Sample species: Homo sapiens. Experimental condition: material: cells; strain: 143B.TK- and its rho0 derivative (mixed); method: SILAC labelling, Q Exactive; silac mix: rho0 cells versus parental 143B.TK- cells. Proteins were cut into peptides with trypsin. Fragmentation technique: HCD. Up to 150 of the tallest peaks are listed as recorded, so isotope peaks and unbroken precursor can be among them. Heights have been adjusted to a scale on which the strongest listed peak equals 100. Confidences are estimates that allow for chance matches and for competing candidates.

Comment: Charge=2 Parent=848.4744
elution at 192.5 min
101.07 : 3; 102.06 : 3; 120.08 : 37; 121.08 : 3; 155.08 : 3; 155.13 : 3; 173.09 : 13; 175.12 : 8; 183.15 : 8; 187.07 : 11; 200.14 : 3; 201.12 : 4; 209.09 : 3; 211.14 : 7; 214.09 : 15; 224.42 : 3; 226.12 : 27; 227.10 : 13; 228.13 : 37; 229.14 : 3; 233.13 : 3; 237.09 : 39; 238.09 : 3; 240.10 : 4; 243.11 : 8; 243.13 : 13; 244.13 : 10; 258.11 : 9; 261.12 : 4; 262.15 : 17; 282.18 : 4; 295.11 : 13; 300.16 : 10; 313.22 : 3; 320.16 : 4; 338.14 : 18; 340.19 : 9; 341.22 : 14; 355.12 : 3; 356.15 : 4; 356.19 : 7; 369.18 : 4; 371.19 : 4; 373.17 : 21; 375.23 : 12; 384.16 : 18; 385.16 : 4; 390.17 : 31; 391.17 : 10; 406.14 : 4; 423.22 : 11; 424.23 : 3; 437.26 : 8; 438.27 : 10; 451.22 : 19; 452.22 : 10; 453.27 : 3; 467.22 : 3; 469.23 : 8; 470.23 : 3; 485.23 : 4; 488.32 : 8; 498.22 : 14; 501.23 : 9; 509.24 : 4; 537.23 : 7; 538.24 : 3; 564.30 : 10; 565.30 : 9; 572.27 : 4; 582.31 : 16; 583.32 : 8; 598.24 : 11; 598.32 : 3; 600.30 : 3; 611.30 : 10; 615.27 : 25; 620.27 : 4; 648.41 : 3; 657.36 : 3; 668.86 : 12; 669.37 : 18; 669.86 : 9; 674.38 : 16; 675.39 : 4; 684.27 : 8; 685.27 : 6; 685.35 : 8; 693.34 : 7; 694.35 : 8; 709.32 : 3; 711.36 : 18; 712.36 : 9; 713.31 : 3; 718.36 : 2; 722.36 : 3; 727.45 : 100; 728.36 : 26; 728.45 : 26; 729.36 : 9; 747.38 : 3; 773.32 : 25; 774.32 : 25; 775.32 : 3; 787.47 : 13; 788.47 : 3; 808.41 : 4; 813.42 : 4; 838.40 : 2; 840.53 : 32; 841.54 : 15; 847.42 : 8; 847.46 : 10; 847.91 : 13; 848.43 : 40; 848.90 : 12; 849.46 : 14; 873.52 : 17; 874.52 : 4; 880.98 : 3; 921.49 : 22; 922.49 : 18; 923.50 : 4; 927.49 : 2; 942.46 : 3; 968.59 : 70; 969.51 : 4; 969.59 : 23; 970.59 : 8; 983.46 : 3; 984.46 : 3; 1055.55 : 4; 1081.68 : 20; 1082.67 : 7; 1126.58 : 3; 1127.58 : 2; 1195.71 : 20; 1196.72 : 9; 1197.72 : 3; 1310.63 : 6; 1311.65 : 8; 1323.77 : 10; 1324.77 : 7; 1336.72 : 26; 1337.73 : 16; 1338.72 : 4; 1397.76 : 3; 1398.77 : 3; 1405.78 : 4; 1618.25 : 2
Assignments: 175.12 = y1 | 262.15 = y2 | 375.23 = y3 | 488.32 = y4 | 727.45 = y7 | 840.53 = y8 | 968.59 = y9 | 1081.68 = y10 | 1195.71 = y11 | 1323.77 = y12 | 244.13 = b2 | 373.17 = b3 | 501.23 = b4 | 615.27 = b5 | 728.36 = b6 | 969.51 = b8 | 226.12 = b2-H2O | 598.24 = b5-NH3 | 838.40 = b7-H2O | 282.18 = internal LPA | 356.19 = internal QNI | 371.19 = internal LEQ | 485.23 = internal LEQN | 101.07 = imm(Q) | 102.06 = imm(E) | 728.45 = y7 13C | 729.36 = b6 13C | 841.54 = y8 13C | 969.59 = y9 13C | 970.59 = y9 13C2 | 1082.67 = y10 13C | 1196.72 = y11 13C | 1197.72 = y11 13C2 | 1324.77 = y12 13C
Candidate peptides:
- [Carbamyl]-SLEQNIQLPAALLSR (99%)
Mass error: +1.6 ppm
Matched intensity: 35%
From protein: DNA replication licensing factor MCM7 (MCM7, P33993)
Organism: Homo sapiens
Stretches of unproven order: S1-L2, P9-A11